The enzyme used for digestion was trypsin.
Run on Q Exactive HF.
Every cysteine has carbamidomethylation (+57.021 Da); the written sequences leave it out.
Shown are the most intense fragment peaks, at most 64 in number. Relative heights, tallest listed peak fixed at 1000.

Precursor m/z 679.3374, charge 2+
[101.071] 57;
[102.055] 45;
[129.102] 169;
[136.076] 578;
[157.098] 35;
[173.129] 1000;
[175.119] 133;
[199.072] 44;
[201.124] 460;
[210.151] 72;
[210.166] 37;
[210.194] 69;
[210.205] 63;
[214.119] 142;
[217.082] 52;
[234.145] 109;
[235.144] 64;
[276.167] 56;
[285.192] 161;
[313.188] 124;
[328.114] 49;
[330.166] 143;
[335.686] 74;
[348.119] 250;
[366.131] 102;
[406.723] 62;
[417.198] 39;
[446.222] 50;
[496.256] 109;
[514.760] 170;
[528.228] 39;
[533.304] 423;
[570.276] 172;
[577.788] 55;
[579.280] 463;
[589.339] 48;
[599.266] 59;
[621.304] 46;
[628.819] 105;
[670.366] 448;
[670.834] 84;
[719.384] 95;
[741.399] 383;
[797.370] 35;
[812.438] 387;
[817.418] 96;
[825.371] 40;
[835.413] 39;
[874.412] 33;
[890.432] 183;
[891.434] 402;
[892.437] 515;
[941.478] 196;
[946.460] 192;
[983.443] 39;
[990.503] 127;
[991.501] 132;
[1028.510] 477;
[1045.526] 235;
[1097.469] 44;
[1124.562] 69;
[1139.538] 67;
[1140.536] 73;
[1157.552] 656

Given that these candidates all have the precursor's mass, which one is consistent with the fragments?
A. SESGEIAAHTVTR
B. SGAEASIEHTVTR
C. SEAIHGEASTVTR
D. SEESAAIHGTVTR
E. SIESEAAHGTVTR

Answer: E (SIESEAAHGTVTR). The number of matched b and y ions is 4 for A, 3 for B, 4 for C, 8 for D and 18 for E.

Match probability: 99%
Fragment ions: [(102.055, "Imm-E"), (173.129, "a2"), (175.119, "y1"), (199.072, "int. ES-H2O"), (201.124, "b2"), (217.082, "int. ES"), (276.167, "y2"), (330.166, "b3"), (335.686, "y6 2+"), (406.723, "y8 2+"), (417.198, "b4"), (514.760, "y10 2+"), (528.228, "b5-H2O"), (533.304, "y5"), (570.276, "y11-H2O 2+"), (579.280, "y11 2+"), (599.266, "b6-H2O"), (670.366, "y6"), (741.399, "y7"), (812.438, "y8"), (825.371, "b8"), (941.478, "y9"), (983.443, "b10"), (1028.510, "y10"), (1139.538, "y11-H2O"), (1140.536, "y11-NH3"), (1157.552, "y11")]